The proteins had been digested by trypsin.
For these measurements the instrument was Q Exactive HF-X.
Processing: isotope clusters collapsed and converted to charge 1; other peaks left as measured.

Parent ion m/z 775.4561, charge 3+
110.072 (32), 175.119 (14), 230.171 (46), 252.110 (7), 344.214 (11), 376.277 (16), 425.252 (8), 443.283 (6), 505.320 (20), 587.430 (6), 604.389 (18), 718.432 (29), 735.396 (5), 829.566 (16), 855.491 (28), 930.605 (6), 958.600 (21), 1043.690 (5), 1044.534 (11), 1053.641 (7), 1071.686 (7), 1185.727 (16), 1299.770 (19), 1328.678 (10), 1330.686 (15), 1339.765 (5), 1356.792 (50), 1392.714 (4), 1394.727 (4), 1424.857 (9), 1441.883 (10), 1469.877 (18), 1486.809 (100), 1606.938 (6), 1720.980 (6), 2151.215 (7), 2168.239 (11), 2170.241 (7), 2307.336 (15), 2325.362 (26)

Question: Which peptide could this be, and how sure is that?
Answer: {"(+229.16)-K(+229.16)IEEINNGLHNVEK(+229.16)": "very high, 99%"}

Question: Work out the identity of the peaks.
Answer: 110.072 -> imm. H, 230.171 -> intact tag, 252.110 -> internal HN, 376.277 -> y1, 505.320 -> y2, 587.430 -> b1, 604.389 -> y3, 718.432 -> y4, 855.491 -> y5, 930.605 -> a4, 958.600 -> b4, 1043.690 -> a5, 1071.686 -> b5, 1185.727 -> b6, 1299.770 -> b7, 1339.765 -> b8-NH3, 1356.792 -> b8, 1441.883 -> a9, 1469.877 -> b9, 1606.938 -> b10, 1720.980 -> b11

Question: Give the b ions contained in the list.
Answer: b1, b4, b5, b6, b7, b8, b9, b10 and b11.

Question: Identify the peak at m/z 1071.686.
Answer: The ion b5 gives the peak at m/z 1071.686; it corresponds to the first 5 residues (KIEEI), charge 1+.

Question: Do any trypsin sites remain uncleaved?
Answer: Yes, 1; the enzyme did not cut after K1.

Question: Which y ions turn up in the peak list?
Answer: y1, y2, y3, y4 and y5.